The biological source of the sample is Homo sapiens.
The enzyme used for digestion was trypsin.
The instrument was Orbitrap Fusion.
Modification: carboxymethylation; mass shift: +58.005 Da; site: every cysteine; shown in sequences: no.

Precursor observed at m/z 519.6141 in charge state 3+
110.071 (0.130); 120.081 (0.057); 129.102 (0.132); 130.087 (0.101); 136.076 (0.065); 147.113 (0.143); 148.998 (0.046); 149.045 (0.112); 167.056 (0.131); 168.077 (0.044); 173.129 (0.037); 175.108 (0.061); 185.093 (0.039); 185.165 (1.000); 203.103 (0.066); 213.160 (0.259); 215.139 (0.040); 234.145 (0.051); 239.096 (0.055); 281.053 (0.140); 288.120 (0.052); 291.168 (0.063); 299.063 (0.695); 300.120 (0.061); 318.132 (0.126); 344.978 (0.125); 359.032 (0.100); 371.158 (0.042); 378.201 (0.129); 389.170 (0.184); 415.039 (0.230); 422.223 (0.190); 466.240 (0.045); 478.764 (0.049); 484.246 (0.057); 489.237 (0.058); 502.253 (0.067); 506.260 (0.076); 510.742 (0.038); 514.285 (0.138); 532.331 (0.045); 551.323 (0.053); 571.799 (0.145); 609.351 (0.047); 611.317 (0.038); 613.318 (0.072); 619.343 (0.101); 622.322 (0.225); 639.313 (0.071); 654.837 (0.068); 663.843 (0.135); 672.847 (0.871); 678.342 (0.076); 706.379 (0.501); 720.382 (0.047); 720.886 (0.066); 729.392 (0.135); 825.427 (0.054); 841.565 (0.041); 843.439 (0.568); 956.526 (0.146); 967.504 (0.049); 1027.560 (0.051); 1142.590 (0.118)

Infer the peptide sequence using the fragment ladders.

Precursor m/z 519.6141, charge 3+, neutral mass 1555.820 Da.

The y-ion series, read from the C-terminus, with a start of 19.018 (water plus a proton):
y1 147.113: +128.095 = K
y2 234.145: +87.032 = S
y3 291.168: +57.023 = G
y4 378.201: +87.033 = S
y5 506.260: +128.059 = Q
y6 619.343: +113.083 = L/I
y7 706.379: +87.036 = S
y8 843.439: +137.060 = H
y9 956.526: +113.087 = L/I
y10 1027.560: +71.034 = A
y11 1142.590: +115.030 = D
From the final y ion to the whole peptide (MH+): 414.24 = a gap (residues unknown)

That gives [gap 414.24]DALHSLQSGSK; these steps do not settle the rest. Leu and Ile weigh the same, so both are written L.

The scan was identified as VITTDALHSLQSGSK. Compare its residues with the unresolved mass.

414.24: VITT, 414.248 by calculation
Whole peptide: calculated 1555.821 Da, measured 1555.820.

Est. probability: 0.99
Identified fragments: 147.113 [y1], 234.145 [y2], 291.168 [y3], 378.201 [y4], 506.260 [y5], 619.343 [y6], 706.379 [y7], 843.439 [y8], 422.223 [y8(2+)], 956.526 [y9], 478.764 [y9(2+)], 1027.560 [y10], 514.285 [y10(2+)], 1142.590 [y11], 571.799 [y11(2+)], 622.322 [y12(2+)], 672.847 [y13(2+)], 729.392 [y14(2+)], 213.160 [b2], 129.102 [y1-H2O], 130.087 [y1-NH3], 489.237 [y5-NH3], 825.427 [y8-H2O], 613.318 [y12-H2O(2+)], 663.843 [y13-H2O(2+)], 720.382 [y14-H2O(2+)], 185.165 [a2], 175.108 [internal-TT-CO], 185.093 [internal-TT-H2O], 203.103 [internal-TT], 215.139 [internal-IT], 288.120 [internal-TDA], 300.120 [internal-TTD-H2O], 318.132 [internal-TTD], 389.170 [internal-TTDA], 110.071 [Imm-H], 720.886 [y14-H2O(2+)+i]